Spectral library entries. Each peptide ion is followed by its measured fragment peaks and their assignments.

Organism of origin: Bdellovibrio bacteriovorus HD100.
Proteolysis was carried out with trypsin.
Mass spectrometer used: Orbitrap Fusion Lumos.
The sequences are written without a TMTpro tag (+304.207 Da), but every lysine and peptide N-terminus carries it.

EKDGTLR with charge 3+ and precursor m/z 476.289
175.119; I=27 y1+
221.084; I=23
225.043; I=35
226.827; I=10
227.022; I=3
230.170; I=7
233.179; I=5
239.095; I=42
281.051; I=8
295.103; I=35
299.061; I=41
305.215; I=8 whole tag
313.113; I=9
355.069; I=7
369.121; I=30
388.288; I=5
433.274; I=6
434.256; I=7 b1+
446.272; I=90 y4+
451.320; I=9
491.296; I=21 b3++
492.839; I=5
519.807; I=11 b4++
547.313; I=6
556.334; I=8
561.336; I=6
570.331; I=23 b5++
597.843; I=4
598.345; I=4
599.346; I=6
624.850; I=9
626.864; I=11
633.360; I=61
633.861; I=100
635.365; I=88
745.415; I=2
779.396; I=3
790.420; I=3
792.427; I=4
796.440; I=5
820.451; I=9
821.450; I=10
824.457; I=7
826.466; I=4
833.465; I=3
836.472; I=3
848.411; I=3
961.509; I=2
965.522; I=2
979.514; I=2
1035.549; I=3
1040.564; I=5
1087.555; I=8
1094.577; I=7
1095.576; I=9
1098.591; I=3
1099.588; I=6
1104.577; I=34
1106.578; I=45
1112.598; I=55
1116.614; I=33
1118.613; I=13
1135.576; I=12
1140.593; I=15
Match confidence: very likely

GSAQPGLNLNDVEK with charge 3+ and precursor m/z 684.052
155.081; I=7 int. PG
200.139; I=3 int. LN-CO
225.043; I=4
226.813; I=6
226.829; I=9
228.134; I=5 int. LN
230.170; I=3
239.094; I=4
240.171; I=3
268.165; I=4 int. PGL
299.062; I=4
305.215; I=3 whole tag
324.685; I=6
337.187; I=3
341.017; I=4
343.161; I=3 int. LND
355.070; I=12
359.028; I=23
362.235; I=3 b1+
382.208; I=21 int. PGLN
388.289; I=3
401.722; I=8
429.088; I=11
431.257; I=2 b2-H2O+
449.268; I=7 b2+
451.320; I=28 y1+
458.264; I=3
467.300; I=2
492.311; I=4 a3+
495.292; I=8 int. PGLNL
520.305; I=23 b3+
537.332; I=9
562.351; I=7 y2-H2O+
571.828; I=8
579.361; I=2
580.362; I=41 y2+
592.308; I=2
609.333; I=2 int. PGLNLN
620.370; I=14 a4+
647.361; I=5
648.363; I=100 b4+
679.430; I=17 y3+
701.895; I=2 y10++
707.336; I=5
724.362; I=6
745.415; I=1 b5+
776.447; I=2 y4-H2O+
785.413; I=4 b6-NH3+
794.458; I=12 y4+
802.438; I=23 b6+
803.532; I=1
887.527; I=5 a7+
891.474; I=4 y5-NH3+
908.500; I=15 y5+
915.519; I=7 b7+
918.482; I=1
919.467; I=1
1011.574; I=1
1012.573; I=2
1021.583; I=4 y6+
1029.564; I=5 b8+
1118.602; I=1 y7-NH3+
1135.630; I=3 y7+
1146.596; I=1
Match confidence: near certain

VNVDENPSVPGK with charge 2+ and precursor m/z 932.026
226.818; I=4
230.170; I=5
232.176; I=1
233.179; I=3
305.213; I=5 whole tag
376.287; I=7 a1+
388.287; I=2
404.282; I=16 b1+
444.256; I=1
445.256; I=1
448.266; I=1
450.275; I=1
451.319; I=9 y1+
508.340; I=3 y2+
518.324; I=11 b2+
587.382; I=1 y3-H2O+
589.398; I=4 a3+
604.390; I=2
605.393; I=100 y3+
617.393; I=8 b3+
704.462; I=6 y4+
732.419; I=15 b4+
791.490; I=2 y5+
833.466; I=2 a5+
861.462; I=10 b5+
888.545; I=14 y6+
923.521; I=3
924.013; I=7
947.506; I=3 a6+
975.504; I=22 b6+
1002.588; I=2 y7+
1072.556; I=2 b7+
1073.558; I=2 b7+ 13C
1125.553; I=1
1131.607; I=2
1132.614; I=3
1141.579; I=4 b8-H2O+
1142.578; I=5
1159.590; I=8 b8+
1160.591; I=10 b8+ 13C
1213.652; I=2
1230.657; I=3 a9+
1231.663; I=6
1240.647; I=6 b9-H2O+
1241.647; I=11
1247.658; I=2
1258.657; I=8 b9+
1259.660; I=13
1460.767; I=2
1634.884; I=1
1685.880; I=1
1702.909; I=5
1706.918; I=6
1708.926; I=4
Match confidence: near certain

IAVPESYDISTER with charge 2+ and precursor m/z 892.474
226.817; I=35
226.832; I=8
230.168; I=10
233.182; I=3
243.360; I=4
287.134; I=3 y2-NH3+
305.213; I=20 whole tag
390.302; I=22 a1+
418.298; I=48 b1+
419.253; I=5
451.318; I=12
474.232; I=4 y4-H2O+
475.209; I=4 y4-NH3+
489.334; I=80 b2+
490.291; I=4
560.409; I=18 a3+
588.349; I=5
588.403; I=65 b3+
589.298; I=3
592.223; I=15 int. PESYD
603.374; I=7
605.324; I=80 y5+
686.431; I=3
702.334; I=5 y6-H2O+
720.340; I=7 y6+
745.277; I=8
751.457; I=4
814.495; I=7 b5+
883.469; I=6 p-H2O++
970.448; I=17 y8+
1099.479; I=4 y9+
1155.954; I=4
1178.527; I=7 y10-H2O+
1179.614; I=12 b8+
1196.538; I=100 y10+
1295.604; I=17 y11+
1366.644; I=58 y12+
1449.698; I=4
1551.756; I=5
1554.769; I=9
1605.789; I=7
1608.793; I=7
1622.798; I=46
1623.796; I=74
1626.808; I=60
1628.819; I=52
Match confidence: near certain